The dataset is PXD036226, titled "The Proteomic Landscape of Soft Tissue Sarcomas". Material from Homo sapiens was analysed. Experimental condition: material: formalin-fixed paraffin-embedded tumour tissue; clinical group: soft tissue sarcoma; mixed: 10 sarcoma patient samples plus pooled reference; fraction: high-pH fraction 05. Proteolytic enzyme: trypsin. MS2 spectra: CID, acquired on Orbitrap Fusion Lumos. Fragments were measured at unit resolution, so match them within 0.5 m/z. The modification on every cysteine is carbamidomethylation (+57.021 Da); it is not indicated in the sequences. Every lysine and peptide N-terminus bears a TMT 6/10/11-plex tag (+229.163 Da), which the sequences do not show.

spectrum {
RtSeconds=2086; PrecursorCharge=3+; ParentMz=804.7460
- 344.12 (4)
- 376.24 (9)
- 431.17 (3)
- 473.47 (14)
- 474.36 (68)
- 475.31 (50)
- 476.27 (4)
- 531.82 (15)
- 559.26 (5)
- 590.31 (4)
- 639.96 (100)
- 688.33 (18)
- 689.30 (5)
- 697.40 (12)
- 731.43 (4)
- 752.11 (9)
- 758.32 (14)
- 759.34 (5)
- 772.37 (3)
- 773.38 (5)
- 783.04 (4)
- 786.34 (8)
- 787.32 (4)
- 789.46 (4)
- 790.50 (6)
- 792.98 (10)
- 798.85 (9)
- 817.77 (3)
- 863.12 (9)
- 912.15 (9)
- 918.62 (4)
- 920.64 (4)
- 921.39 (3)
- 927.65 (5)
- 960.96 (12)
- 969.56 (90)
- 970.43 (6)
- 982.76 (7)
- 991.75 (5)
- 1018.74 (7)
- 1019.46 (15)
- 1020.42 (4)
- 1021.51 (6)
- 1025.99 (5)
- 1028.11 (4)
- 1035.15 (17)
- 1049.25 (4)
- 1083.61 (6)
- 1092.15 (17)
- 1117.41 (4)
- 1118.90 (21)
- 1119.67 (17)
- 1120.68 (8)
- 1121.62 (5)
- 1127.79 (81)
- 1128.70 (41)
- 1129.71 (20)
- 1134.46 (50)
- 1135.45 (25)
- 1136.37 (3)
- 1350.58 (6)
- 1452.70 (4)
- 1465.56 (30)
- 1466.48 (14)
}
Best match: NSQEDSEDSEDKDVK, 0.99
Formula: C90[13C]12H165N22[15N]3O41 | Matched intensity: 63% | Protein: Nuclear ubiquitous casein and cyclin-dependent kinase substrate 1 (NUCKS1, Q9H1E3) | Protein positions: 53-67 | Taxon: Homo sapiens
What each peak is: 344.12 = b1, 376.24 = y1, 431.17 = b2, 474.36 = y4 2+, 475.31 = y2, 476.27 = y2 isotope, 531.82 = y5 2+, 559.26 = b3, 590.31 = y3, 639.96 = y7 2+, 688.33 = b4, 689.30 = b4 isotope, 697.40 = y8 2+, 786.34 = b5-NH3, 787.32 = b5-NH3 isotope, 798.85 = prec-H2O 3+, 863.12 = y11 2+, 912.15 = b12 2+, 918.62 = y12-H2O 2+, 927.65 = y12 2+, 969.56 = b13 2+, 991.75 = y13 2+, 1019.46 = b7, 1020.42 = b7 isotope, 1025.99 = y14-H2O 2+, 1035.15 = y14 2+, 1117.41 = b8-NH3, 1134.46 = b8, 1135.45 = b8 isotope, 1350.58 = b10, 1465.56 = b11, 1466.48 = b11 isotope